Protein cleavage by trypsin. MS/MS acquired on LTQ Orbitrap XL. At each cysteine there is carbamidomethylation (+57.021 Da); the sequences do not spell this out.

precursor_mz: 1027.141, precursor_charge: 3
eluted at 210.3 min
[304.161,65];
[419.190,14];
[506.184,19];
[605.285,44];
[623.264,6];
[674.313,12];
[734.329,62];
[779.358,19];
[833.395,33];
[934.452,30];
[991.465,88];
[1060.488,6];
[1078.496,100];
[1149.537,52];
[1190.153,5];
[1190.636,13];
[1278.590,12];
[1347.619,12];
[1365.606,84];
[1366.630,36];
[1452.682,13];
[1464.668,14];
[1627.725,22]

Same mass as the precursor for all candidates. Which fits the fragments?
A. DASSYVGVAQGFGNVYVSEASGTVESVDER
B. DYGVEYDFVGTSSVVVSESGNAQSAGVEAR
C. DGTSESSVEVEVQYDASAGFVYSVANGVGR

Candidate A. Match counts for b and y ions: 16 for A, 0 for B and 0 for C.

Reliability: near certain
Fragment annotation:
mz,ion
304.16,y_2
419.19,y_3
506.18,b_5-H2O
605.29,y_5
623.26,b_6
674.31,y_13-H2O(2+)
734.33,y_6
779.36,b_8
833.40,y_7
934.45,y_8
991.47,y_9
1060.49,y_10-H2O
1078.50,y_10
1149.54,y_11
1278.59,y_12
1347.62,y_13-H2O
1365.61,y_13
1452.68,b_15
1464.67,y_14
1627.73,y_15